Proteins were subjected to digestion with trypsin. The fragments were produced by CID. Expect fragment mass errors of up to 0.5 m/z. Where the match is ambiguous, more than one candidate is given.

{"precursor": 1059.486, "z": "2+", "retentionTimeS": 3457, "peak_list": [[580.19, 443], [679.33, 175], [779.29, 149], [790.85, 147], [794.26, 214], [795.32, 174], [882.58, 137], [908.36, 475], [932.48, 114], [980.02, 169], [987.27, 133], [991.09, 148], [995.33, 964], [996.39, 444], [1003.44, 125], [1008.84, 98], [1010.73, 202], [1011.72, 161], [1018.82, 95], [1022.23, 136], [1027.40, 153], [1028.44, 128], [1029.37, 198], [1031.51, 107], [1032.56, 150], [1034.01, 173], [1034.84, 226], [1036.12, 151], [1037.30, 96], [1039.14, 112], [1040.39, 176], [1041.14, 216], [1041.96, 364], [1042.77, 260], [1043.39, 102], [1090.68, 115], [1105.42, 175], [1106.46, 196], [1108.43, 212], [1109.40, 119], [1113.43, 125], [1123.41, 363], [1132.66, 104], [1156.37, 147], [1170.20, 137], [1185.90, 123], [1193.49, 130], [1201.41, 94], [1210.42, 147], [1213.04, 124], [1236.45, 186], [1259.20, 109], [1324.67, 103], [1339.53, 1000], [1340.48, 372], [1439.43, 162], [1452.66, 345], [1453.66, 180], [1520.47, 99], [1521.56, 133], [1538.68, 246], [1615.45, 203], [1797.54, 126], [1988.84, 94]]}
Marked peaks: 580.19 y6 | 679.33 y7 | 794.26 y8 | 908.36 y9 | 995.33 y10 | 1108.43 y11 | 1236.45 y12 | 1339.53 y13 | 1452.66 y14 | 779.29 b8 | 1123.41 b11 | 1210.42 b12 | 1439.43 b14 | 1538.68 b15 | 1105.42 b11-H2O | 1106.46 b11-NH3 | 1193.49 b12-NH3 | 1521.56 b15-NH3 | 996.39 y10+i | 1109.40 y11+i | 1340.48 y13+i | 1453.66 y14+i
Candidate: AADSGTYICQLSNDVGTTSSK
Confidence in the match: firm
Mods: none
Molecular formula: C86H140N24O36S
Matched intensity: 53%
Bond coverage: 9 of 20
Measured neutral mass: 2116.957 Da